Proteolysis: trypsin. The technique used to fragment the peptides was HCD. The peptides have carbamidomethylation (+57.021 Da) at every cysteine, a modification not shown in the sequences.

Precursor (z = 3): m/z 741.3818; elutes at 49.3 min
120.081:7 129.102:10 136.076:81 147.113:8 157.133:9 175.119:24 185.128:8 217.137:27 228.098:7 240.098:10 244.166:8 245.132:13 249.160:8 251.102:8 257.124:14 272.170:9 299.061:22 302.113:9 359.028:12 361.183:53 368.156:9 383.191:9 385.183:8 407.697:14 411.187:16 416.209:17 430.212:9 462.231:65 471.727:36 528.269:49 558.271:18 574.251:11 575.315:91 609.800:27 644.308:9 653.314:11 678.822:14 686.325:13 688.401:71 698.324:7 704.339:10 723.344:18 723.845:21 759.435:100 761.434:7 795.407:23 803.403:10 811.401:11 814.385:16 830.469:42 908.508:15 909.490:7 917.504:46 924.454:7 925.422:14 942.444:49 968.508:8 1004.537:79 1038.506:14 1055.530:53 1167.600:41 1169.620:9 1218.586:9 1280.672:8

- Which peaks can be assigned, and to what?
  175.119 = y1 | 361.183 = y3 | 462.231 = y4 | 575.315 = y5 | 688.401 = y6 | 759.435 = y7 | 830.469 = y8 | 917.504 = y9 | 1004.537 = y10 | 1167.600 = y11 | 1280.672 = y12 | 245.132 = b2 | 430.212 = b4 | 558.271 = b5 | 686.325 = b6 | 814.385 = b7 | 942.444 = b8 | 1055.530 = b9 | 1218.586 = b10 | 925.422 = b8-NH3 | 1038.506 = b9-NH3 | 217.137 = a2 | 157.133 = AL-CO internal | 185.128 = AL internal | 251.102 = YS internal | 257.124 = QQ internal | 385.183 = QQQ internal | 136.076 = immonium Y

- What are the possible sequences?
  {"MLGQQQQQLYSSAALLTGER": "99%"}

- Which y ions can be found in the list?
  y1, y3, y4, y5, y6, y7, y8, y9, y10, y11 and y12.

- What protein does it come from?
  Inhibitor of growth protein 2 (ING2, Q9H160), residues 1 to 20.